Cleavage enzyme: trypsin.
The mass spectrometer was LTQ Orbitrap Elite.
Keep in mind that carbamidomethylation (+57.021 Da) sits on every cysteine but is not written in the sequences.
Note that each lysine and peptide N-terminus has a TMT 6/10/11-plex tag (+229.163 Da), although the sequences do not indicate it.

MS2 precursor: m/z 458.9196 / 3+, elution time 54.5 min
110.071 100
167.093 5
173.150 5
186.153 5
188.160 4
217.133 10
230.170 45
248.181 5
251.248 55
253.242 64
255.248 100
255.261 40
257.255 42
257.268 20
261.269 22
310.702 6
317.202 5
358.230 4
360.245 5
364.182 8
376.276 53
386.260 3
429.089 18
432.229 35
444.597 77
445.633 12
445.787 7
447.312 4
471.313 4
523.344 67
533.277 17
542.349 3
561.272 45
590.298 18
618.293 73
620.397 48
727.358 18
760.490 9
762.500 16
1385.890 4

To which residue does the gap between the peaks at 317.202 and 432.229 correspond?
The gap equals 115.027 and corresponds to aspartate (D), which has a residue mass of 115.027.

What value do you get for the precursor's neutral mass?
First m/z − 1.00728, then × 3: 1373.737 Da.

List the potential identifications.
SDEGHPFK
Assignment confidence: confident, 99%

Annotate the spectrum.
- immonium H, 110.071
- intact tag, 230.170
- y3²⁺, 310.702
- b1, 317.202
- y1, 376.276
- b2, 432.229
- y2, 523.344
- a3, 533.277
- b3, 561.272
- a4, 590.298
- b4, 618.293
- y3, 620.397